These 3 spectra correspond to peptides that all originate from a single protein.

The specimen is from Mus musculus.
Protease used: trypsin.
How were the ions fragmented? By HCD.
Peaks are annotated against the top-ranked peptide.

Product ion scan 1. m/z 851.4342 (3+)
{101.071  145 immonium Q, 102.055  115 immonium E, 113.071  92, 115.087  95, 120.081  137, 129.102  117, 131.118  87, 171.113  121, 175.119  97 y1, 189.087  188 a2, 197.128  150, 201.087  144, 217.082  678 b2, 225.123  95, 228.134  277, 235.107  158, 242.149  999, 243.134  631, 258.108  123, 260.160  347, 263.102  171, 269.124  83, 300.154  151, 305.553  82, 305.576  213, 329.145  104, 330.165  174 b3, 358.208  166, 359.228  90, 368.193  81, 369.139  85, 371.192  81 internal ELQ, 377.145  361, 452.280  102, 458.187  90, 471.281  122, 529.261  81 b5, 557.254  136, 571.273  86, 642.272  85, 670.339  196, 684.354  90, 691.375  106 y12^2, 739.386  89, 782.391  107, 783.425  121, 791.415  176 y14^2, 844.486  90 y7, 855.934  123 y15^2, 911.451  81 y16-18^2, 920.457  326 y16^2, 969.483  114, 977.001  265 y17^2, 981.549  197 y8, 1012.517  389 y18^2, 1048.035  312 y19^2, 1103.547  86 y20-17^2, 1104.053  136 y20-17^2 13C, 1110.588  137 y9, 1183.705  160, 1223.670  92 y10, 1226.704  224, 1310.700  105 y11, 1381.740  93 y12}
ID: SELQAALEEAEASLEHEEGKILR
Estimated probability: 0.99

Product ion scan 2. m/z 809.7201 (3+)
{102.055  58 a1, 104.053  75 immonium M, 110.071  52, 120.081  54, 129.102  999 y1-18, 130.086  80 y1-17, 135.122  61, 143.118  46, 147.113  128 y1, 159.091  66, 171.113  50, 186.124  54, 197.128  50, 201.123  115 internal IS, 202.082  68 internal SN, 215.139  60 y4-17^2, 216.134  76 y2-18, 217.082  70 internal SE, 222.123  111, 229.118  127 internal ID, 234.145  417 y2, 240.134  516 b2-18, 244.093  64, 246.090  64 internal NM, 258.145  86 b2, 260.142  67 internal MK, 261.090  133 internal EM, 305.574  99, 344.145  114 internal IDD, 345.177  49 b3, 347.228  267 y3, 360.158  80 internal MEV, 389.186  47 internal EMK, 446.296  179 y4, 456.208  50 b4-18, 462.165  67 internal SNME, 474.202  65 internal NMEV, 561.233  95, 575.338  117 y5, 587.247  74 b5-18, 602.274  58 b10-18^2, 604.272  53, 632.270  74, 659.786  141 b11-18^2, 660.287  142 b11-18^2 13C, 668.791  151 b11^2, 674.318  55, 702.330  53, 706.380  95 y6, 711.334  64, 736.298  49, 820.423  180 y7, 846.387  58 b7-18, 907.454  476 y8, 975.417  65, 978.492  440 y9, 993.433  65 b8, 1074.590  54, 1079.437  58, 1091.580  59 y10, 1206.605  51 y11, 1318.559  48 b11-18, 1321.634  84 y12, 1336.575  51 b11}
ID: EKSEMKMEIDDLASNMEVISK
Estimated probability: 0.99

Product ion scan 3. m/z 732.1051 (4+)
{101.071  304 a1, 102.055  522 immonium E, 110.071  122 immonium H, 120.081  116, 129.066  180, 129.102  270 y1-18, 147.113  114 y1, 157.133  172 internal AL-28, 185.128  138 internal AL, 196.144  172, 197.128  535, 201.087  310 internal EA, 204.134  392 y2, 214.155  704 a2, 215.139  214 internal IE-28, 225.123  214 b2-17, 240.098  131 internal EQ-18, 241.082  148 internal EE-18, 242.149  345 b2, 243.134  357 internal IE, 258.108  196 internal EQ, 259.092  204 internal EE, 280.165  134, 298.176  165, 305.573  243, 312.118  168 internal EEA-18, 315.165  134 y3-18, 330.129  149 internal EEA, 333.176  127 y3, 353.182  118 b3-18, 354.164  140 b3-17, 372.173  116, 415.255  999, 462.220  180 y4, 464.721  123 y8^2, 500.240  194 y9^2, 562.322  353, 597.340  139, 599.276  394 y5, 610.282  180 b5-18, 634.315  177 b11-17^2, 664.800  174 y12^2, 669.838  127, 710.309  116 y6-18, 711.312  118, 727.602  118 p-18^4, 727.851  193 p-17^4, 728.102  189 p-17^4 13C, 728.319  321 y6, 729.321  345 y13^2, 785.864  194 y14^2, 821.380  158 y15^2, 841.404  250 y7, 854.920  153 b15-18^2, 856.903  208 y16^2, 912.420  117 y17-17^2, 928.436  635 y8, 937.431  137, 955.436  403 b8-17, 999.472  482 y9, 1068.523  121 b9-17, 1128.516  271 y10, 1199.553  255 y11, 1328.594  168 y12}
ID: QIEQEKSELQAALEEAEASLEHEEGK
Estimated probability: 0.99

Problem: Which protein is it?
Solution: Myosin-1 (Myh1, Q5SX40).